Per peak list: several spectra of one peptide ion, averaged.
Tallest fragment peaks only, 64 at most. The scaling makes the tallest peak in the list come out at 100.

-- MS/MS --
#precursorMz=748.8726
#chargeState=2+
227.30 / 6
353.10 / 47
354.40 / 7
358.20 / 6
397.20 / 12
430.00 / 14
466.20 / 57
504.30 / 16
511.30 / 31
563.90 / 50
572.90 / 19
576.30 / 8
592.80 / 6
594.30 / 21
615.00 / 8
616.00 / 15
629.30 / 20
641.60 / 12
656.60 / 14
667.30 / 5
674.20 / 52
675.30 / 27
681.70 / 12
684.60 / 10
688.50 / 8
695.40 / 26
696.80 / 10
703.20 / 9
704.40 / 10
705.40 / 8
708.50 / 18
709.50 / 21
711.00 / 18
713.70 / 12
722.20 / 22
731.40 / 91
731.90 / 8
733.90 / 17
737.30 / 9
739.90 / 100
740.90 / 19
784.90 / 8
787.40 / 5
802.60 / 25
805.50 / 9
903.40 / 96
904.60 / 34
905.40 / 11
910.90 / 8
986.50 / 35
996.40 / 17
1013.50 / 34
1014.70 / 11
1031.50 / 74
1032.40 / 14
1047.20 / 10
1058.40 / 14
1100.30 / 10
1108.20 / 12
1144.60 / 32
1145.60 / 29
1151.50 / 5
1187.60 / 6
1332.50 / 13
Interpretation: Q(pyro)QILQTQYNSYK
Assignment confidence: 99%
Chemical formula: C67H101N17O22 | Bonds covered: 9 of 11 | Protein's organism: Schizosaccharomyces pombe | Order not shown by the fragments: Q1-Q2, Y11-K12
Peak labels: [(739.90, "prec-H2O++"), (903.40, "y7"), (1031.50, "y8"), (466.20, "b4"), (674.20, "y5"), (563.90, "y9-H2O++"), (353.10, "b3"), (986.50, "b8"), (904.60, "y7 M+1"), (1144.60, "y9"), (511.30, "y4"), (675.30, "y5 M+1"), (695.40, "b6"), (594.30, "b5"), (629.30, "y10++"), (572.90, "y9++"), (1032.40, "y8 M+1"), (397.20, "y3"), (805.50, "b7-H2O"), (576.30, "b5-H2O"), (1187.60, "b10"), (667.30, "a6")]

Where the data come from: The biological source of the sample is Schizosaccharomyces pombe. Fragmentation used: CID. Fragment m/z values are accurate only to about 0.5.